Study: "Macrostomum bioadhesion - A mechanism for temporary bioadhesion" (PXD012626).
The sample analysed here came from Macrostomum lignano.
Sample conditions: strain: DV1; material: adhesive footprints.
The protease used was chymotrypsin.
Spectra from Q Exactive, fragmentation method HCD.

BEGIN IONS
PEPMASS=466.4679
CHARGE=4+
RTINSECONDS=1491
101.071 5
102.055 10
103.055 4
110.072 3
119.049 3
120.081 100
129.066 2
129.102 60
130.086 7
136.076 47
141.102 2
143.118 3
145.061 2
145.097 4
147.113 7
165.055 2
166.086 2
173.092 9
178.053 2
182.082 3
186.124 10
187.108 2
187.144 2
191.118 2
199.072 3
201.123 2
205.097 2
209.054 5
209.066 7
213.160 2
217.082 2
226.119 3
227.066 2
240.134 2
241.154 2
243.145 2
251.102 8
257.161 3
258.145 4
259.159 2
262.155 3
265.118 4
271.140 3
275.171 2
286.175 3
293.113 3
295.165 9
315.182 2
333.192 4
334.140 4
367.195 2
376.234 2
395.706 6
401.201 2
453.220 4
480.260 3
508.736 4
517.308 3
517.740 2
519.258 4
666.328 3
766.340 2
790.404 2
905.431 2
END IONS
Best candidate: FGKFADYEDGSENKQK
Estimated probability: 0.99
Mods: none
Molecular formula: C82H119N21O29
Matched intensity: 75%
Backbone bonds with an ion: 11 of 15
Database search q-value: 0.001
Order not shown by the fragments: F1-G2, A5-D6, S11-E12, N13-K14
Assignments: 101.071 (imm. Q) | 102.055 (imm. E) | 120.081 (imm. F) | 129.102 (y(1)-H2O) | 130.086 (y(1)-NH3) | 136.076 (imm. Y) | 145.061 (int(GS)) | 147.113 (y(1)) | 186.124 (int(GK)) | 199.072 (int(SE-H2O)) | 205.097 (b(2)) | 217.082 (int(SE)) | 243.145 (int(NK)) | 257.161 (y(2)-H2O) | 258.145 (y(2)-NH3) | 259.159 (y(4)^2+) | 265.118 (int(YE-CO)) | 275.171 (y(2)) | 293.113 (int(YE)) | 315.182 (b(3)-H2O) | 333.192 (b(3)) | 334.140 (int(FAD)) | 367.195 (y(6)^2+) | 395.706 (y(7)^2+) | 453.220 (y(8)^2+) | 480.260 (b(4)) | 508.736 (y(9)-H2O^2+) | 517.308 (y(4)) | 517.740 (y(9)^2+) | 666.328 (b(6)) | 790.404 (y(7)) | 905.431 (y(8))